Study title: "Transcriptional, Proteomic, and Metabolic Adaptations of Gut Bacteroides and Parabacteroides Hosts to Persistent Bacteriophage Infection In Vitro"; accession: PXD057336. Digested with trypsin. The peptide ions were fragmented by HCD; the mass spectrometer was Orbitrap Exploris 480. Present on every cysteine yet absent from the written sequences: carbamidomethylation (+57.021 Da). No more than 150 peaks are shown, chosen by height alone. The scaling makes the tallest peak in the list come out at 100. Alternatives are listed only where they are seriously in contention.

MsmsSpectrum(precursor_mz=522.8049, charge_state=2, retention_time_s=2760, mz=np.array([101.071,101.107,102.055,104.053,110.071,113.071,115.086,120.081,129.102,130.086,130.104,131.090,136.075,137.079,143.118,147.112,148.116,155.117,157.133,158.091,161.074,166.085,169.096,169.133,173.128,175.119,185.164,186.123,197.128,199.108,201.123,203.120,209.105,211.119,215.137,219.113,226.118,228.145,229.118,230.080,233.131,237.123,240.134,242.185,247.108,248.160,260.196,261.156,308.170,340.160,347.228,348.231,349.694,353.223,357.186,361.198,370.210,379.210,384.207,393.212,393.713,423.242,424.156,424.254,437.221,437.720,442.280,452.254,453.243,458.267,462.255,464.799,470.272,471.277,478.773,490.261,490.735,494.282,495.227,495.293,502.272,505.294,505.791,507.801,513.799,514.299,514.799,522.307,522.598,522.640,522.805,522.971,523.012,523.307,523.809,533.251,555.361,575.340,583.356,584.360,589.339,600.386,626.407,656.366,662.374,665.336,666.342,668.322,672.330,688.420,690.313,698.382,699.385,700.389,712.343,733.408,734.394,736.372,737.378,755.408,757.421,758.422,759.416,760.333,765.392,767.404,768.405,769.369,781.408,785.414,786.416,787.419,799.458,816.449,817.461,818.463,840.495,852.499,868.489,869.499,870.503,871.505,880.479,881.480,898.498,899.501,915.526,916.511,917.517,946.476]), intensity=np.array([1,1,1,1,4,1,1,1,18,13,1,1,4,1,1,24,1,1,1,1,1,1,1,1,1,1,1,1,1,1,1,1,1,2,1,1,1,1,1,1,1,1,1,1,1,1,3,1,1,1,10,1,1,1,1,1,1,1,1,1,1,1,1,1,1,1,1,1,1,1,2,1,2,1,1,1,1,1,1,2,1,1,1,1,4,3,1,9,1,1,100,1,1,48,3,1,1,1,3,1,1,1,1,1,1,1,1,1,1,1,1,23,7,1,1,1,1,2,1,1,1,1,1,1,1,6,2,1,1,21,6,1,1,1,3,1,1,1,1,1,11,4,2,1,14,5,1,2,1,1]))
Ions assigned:
  522.81 p^2
  523.31 p^2 13C
  147.11 y1
  698.38 b6
  785.41 b7
  129.10 y1-H2O
  898.50 b8
  130.09 y1-NH3
  870.50 a8
  347.23 y3
  699.39 b6 13C
  786.42 b7 13C
  767.40 b7-H2O
  899.50 b8 13C
  513.80 p-H2O^2
  871.51 a8 13C
  260.20 y2
  523.81 p^2 13C2
  514.30 p-H2O^2 13C
  583.36 b5
  817.46 y7
  470.27 b4
  211.12 b2-NH3
  768.41 b7-H2O 13C
  462.26 y4
  880.48 b8-H2O
  173.13 int SL-CO
  757.42 a7
  348.23 y3 13C
  688.42 y6
  575.34 y5
  340.16 b3-NH3
  148.12 y1 13C
  201.12 int SL
  349.69 b6^2
  818.46 y7 13C
  228.15 b2
  555.36 a5
  393.21 b7^2
  130.10 y1-H2O 13C
  881.48 b8-H2O 13C
  357.19 b3
  584.36 b5 13C
  229.12 int ID
  242.19 y2-H2O
  101.11 immonium K
  453.24 b4-NH3
  102.06 immonium E
  514.80 p-H2O^2 13C2
  131.09 y1-NH3 13C
  478.77 y8-NH3^2
  384.21 b7-H2O^2
  442.28 a4
  799.46 y7-H2O
  787.42 b7 13C2
  700.39 b6 13C2
  758.42 a7 13C
  471.28 b4 13C
  393.71 b7^2 13C
Putative IDs: {"AREIIDSLK": "99%"}
Chemical formula: C45H81N13O15
Calculated mass: 1043.5975 Da
Share of listed intensity explained: 83%
Bonds covered: 7 of 8
Protein: Glycine--tRNA ligase (glyQS, A0A139KUN0)
Position in protein: 428-436
Order not shown by the fragments: A1-R2